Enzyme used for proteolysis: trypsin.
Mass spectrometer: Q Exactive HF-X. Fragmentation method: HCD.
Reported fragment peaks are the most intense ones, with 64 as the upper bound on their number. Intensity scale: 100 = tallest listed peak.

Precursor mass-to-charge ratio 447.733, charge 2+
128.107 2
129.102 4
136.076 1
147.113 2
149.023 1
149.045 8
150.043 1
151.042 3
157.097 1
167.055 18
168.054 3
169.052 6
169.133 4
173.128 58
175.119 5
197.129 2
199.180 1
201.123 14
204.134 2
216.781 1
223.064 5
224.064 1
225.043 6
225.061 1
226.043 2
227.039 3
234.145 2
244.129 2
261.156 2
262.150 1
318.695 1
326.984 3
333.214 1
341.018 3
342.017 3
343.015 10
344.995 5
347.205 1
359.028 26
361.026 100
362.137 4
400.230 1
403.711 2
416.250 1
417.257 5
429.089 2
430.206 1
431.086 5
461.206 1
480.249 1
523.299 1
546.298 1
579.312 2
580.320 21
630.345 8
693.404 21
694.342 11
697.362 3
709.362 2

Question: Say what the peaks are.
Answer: a2 at 173.128 | b2 at 201.123 | y6 at 694.342 | y6-CH4SO at 630.345 | y1-H2O at 129.102 | DVM[Oxidation] internal at 362.137 | y5 at 579.312 | y2 at 234.145 | y1 at 147.113 | y3 at 333.214 | VDVM[Oxidation] internal at 461.206 | y4-CH4SO at 416.250 | y4 at 480.249

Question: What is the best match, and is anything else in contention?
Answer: TVDVM[Oxidation]VSK [0.99]

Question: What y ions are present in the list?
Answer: y1, y2, y3, y4, y5 and y6.

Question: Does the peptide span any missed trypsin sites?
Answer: Zero.